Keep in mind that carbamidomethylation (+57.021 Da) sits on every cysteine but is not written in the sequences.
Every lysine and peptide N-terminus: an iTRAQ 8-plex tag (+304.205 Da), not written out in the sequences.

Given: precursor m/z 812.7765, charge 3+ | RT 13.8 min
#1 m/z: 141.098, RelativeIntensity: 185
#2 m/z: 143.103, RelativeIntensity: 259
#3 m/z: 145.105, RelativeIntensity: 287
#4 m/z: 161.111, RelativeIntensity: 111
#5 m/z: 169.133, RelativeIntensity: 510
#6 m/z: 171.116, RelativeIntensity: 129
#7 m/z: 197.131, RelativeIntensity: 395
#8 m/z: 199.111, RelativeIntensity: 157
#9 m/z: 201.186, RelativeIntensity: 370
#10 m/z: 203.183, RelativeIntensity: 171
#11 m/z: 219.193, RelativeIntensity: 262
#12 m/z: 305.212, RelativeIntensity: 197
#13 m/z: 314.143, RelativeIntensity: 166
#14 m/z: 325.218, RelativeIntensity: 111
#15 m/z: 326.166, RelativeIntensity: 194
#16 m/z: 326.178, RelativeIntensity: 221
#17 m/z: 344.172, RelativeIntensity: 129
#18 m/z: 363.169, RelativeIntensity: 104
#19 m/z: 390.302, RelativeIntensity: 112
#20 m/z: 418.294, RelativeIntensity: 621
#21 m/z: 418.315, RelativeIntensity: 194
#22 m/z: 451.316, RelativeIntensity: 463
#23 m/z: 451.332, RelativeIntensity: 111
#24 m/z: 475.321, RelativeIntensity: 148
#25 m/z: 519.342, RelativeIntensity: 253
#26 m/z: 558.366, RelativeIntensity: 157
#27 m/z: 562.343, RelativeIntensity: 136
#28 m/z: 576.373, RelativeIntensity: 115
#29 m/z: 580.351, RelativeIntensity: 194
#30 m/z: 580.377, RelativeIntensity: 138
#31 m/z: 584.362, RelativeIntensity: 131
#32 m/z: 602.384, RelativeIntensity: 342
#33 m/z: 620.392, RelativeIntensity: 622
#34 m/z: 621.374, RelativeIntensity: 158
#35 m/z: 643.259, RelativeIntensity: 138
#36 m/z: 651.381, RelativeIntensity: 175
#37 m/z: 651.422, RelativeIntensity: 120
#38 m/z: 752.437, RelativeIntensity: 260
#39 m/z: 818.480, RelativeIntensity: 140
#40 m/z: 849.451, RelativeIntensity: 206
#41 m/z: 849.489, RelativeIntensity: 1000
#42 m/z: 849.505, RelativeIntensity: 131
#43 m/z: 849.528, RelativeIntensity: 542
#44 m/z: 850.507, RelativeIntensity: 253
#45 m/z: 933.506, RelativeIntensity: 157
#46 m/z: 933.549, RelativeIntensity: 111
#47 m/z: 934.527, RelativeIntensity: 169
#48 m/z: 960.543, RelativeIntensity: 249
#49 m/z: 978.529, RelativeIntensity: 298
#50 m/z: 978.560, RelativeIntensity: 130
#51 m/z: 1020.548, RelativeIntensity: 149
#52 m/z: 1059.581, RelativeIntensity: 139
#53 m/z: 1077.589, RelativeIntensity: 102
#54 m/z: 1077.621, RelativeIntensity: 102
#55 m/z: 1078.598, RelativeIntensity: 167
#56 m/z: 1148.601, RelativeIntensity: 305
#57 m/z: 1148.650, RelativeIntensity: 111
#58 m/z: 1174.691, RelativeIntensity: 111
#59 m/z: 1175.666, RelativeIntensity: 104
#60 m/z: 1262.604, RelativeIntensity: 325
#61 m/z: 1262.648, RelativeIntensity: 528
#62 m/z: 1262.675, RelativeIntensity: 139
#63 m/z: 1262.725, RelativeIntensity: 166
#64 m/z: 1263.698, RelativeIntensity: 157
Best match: LTTPTDSGANPVEPTAEK (confidence 99%)
Mods: only the fixed ones
Chemical formula: C91[13C]14H174N26[15N]2O37
Theoretical neutral mass: 2435.3005 Da
Precursor error: +2.9 ppm
Explained intensity: 39%
Bond coverage: 16 of 17
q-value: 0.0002
From protein: RanBD1 domain-containing protein (Ahy_A07g037366, A0A445CIJ3)
Species: Arachis hypogaea
Fragment ions:
#1 m/z: 141.098, RelativeIntensity: 185, assignment: ?
#2 m/z: 143.103, RelativeIntensity: 259, assignment: ?
#3 m/z: 145.105, RelativeIntensity: 287, assignment: ?
#4 m/z: 161.111, RelativeIntensity: 111, assignment: ?
#5 m/z: 169.133, RelativeIntensity: 510, assignment: ?
#6 m/z: 171.116, RelativeIntensity: 129, assignment: ?
#7 m/z: 197.131, RelativeIntensity: 395, assignment: ?
#8 m/z: 199.111, RelativeIntensity: 157, assignment: ?
#9 m/z: 201.186, RelativeIntensity: 370, assignment: ?
#10 m/z: 203.183, RelativeIntensity: 171, assignment: ?
#11 m/z: 219.193, RelativeIntensity: 262, assignment: ?
#12 m/z: 305.212, RelativeIntensity: 197, assignment: cleaved tag
#13 m/z: 314.143, RelativeIntensity: 166, assignment: ?
#14 m/z: 325.218, RelativeIntensity: 111, assignment: ?
#15 m/z: 326.166, RelativeIntensity: 194, assignment: ?
#16 m/z: 326.178, RelativeIntensity: 221, assignment: ?
#17 m/z: 344.172, RelativeIntensity: 129, assignment: ?
#18 m/z: 363.169, RelativeIntensity: 104, assignment: ?
#19 m/z: 390.302, RelativeIntensity: 112, assignment: a1
#20 m/z: 418.294, RelativeIntensity: 621, assignment: b1
#21 m/z: 418.315, RelativeIntensity: 194, assignment: ?
#22 m/z: 451.316, RelativeIntensity: 463, assignment: y1
#23 m/z: 451.332, RelativeIntensity: 111, assignment: ?
#24 m/z: 475.321, RelativeIntensity: 148, assignment: ?
#25 m/z: 519.342, RelativeIntensity: 253, assignment: b2
#26 m/z: 558.366, RelativeIntensity: 157, assignment: ?
#27 m/z: 562.343, RelativeIntensity: 136, assignment: y2-H2O
#28 m/z: 576.373, RelativeIntensity: 115, assignment: ?
#29 m/z: 580.351, RelativeIntensity: 194, assignment: y2
#30 m/z: 580.377, RelativeIntensity: 138, assignment: ?
#31 m/z: 584.362, RelativeIntensity: 131, assignment: ?
#32 m/z: 602.384, RelativeIntensity: 342, assignment: b3-H2O
#33 m/z: 620.392, RelativeIntensity: 622, assignment: b3
#34 m/z: 621.374, RelativeIntensity: 158, assignment: ?
#35 m/z: 643.259, RelativeIntensity: 138, assignment: ?
#36 m/z: 651.381, RelativeIntensity: 175, assignment: y3
#37 m/z: 651.422, RelativeIntensity: 120, assignment: ?
#38 m/z: 752.437, RelativeIntensity: 260, assignment: y4
#39 m/z: 818.480, RelativeIntensity: 140, assignment: b5
#40 m/z: 849.451, RelativeIntensity: 206, assignment: ?
#41 m/z: 849.489, RelativeIntensity: 1000, assignment: ?
#42 m/z: 849.505, RelativeIntensity: 131, assignment: y5
#43 m/z: 849.528, RelativeIntensity: 542, assignment: ?
#44 m/z: 850.507, RelativeIntensity: 253, assignment: ?
#45 m/z: 933.506, RelativeIntensity: 157, assignment: b6
#46 m/z: 933.549, RelativeIntensity: 111, assignment: ?
#47 m/z: 934.527, RelativeIntensity: 169, assignment: ?
#48 m/z: 960.543, RelativeIntensity: 249, assignment: y6-H2O
#49 m/z: 978.529, RelativeIntensity: 298, assignment: y6
#50 m/z: 978.560, RelativeIntensity: 130, assignment: ?
#51 m/z: 1020.548, RelativeIntensity: 149, assignment: b7
#52 m/z: 1059.581, RelativeIntensity: 139, assignment: b8-H2O
#53 m/z: 1077.589, RelativeIntensity: 102, assignment: b8
#54 m/z: 1077.621, RelativeIntensity: 102, assignment: y7
#55 m/z: 1078.598, RelativeIntensity: 167, assignment: ?
#56 m/z: 1148.601, RelativeIntensity: 305, assignment: b9
#57 m/z: 1148.650, RelativeIntensity: 111, assignment: ?
#58 m/z: 1174.691, RelativeIntensity: 111, assignment: ?
#59 m/z: 1175.666, RelativeIntensity: 104, assignment: ?
#60 m/z: 1262.604, RelativeIntensity: 325, assignment: ?
#61 m/z: 1262.648, RelativeIntensity: 528, assignment: b10
#62 m/z: 1262.675, RelativeIntensity: 139, assignment: ?
#63 m/z: 1262.725, RelativeIntensity: 166, assignment: ?
#64 m/z: 1263.698, RelativeIntensity: 157, assignment: ?

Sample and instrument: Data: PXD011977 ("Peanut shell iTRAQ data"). The sample was sourced from Arachis hypogaea. Sample conditions: run type: fraction series; material: shell; extract: high-pH reversed-phase peptide fraction; itraq channels: mixed treatment conditions. Protein cleavage by trypsin. Instrument for these spectra: TripleTOF 5600.